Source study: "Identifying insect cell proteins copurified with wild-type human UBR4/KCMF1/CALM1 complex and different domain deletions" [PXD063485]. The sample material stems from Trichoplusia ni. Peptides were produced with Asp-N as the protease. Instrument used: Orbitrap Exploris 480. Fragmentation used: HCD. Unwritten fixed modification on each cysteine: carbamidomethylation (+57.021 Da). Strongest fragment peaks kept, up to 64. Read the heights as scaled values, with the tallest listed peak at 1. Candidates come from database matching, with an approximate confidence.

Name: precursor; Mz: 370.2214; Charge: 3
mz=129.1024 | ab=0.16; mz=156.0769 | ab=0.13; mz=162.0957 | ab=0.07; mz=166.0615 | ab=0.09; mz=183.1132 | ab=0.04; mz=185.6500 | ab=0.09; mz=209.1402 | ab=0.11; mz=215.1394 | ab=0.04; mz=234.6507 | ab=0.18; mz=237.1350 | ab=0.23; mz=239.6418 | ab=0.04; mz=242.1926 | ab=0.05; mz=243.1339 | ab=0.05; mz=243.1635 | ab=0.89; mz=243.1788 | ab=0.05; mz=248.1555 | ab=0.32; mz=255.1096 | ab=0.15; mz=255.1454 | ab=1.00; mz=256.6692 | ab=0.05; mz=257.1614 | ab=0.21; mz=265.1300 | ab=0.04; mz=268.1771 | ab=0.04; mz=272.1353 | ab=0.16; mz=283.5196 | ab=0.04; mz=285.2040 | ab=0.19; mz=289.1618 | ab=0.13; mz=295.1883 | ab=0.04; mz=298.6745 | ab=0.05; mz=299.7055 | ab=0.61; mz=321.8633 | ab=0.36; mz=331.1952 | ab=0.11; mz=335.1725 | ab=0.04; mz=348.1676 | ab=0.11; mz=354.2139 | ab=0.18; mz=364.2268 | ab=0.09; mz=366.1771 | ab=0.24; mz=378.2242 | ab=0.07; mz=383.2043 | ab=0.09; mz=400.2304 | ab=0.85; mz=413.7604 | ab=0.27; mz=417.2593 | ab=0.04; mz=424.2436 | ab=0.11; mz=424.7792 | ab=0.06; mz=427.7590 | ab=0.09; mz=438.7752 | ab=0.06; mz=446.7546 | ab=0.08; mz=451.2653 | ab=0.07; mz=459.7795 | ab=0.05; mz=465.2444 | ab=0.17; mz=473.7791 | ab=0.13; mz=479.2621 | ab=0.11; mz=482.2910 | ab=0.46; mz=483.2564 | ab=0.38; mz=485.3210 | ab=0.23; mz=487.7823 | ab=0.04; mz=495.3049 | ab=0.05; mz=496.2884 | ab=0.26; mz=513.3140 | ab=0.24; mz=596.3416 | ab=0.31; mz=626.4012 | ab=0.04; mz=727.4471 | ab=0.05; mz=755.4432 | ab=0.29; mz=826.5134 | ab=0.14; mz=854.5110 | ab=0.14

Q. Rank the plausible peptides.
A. DRKILEVHV
Match confidence: 99%

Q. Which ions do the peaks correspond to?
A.
mz,ion
255.1454,y2
354.2139,y3
483.2564,y4
596.3416,y5
298.6745,y5^2
272.1353,b2
400.2304,b3
513.3140,b4
257.1614,b4^2
626.4012,b5
755.4432,b6
378.2242,b6^2
854.5110,b7
427.7590,b7^2
496.2884,b8^2
237.1350,y2-H2O
465.2444,y4-H2O
255.1096,b2-NH3
383.2043,b3-NH3
495.3049,b4-H2O
248.1555,b4-H2O^2
485.3210,a4
727.4471,a6
826.5134,a7
215.1394,LE-CO internal
243.1339,LE internal
285.2040,RK internal
348.1676,EVH-H2O internal
366.1771,EVH internal
479.2621,LEVH internal